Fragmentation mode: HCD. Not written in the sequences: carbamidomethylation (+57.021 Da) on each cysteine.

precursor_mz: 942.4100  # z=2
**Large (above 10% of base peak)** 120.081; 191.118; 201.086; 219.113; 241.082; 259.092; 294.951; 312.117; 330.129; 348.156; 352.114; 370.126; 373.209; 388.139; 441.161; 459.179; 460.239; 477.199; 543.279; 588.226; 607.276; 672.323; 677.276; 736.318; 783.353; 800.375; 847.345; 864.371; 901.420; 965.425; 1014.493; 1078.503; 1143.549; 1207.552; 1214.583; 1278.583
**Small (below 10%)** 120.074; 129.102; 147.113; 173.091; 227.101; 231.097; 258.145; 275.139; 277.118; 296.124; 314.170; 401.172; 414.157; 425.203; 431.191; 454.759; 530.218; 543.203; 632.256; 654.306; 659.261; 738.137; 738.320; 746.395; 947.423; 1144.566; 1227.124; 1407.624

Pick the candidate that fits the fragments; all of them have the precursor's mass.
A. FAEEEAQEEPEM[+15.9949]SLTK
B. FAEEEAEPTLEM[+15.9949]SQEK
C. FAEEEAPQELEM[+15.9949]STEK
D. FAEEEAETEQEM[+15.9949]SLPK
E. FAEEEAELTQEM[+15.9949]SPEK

E.

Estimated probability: 99%
Assignments: 147.113 -> y1+, 373.209 -> y3+, 460.239 -> y4+, 607.276 -> y5+, 736.318 -> y6+, 864.371 -> y7+, 965.425 -> y8+, 1078.503 -> y9+, 1207.552 -> y10+, 1278.583 -> y11+, 1407.624 -> y12+, 219.113 -> b2+, 348.156 -> b3+, 477.199 -> b4+, 677.276 -> b6+, 129.102 -> y1-H2O+, 258.145 -> y2-H2O+, 543.279 -> y5-CH4SO+, 672.323 -> y6-CH4SO+, 800.375 -> y7-CH4SO+, 847.345 -> y7-NH3+, 901.420 -> y8-CH4SO+, 947.423 -> y8-H2O+, 1143.549 -> y10-CH4SO+, 1214.583 -> y11-CH4SO+, 588.226 -> b5-H2O+, 659.261 -> b6-H2O+, 191.118 -> a2+, 173.091 -> int. AE-CO, 201.086 -> int. AE, 227.101 -> int. PE, 231.097 -> int. EE-CO, 241.082 -> int. EE-H2O, 259.092 -> int. EE, 312.117 -> int. AEE-H2O, 314.170 -> int. AEL, 330.129 -> int. AEE, 120.081 -> imm F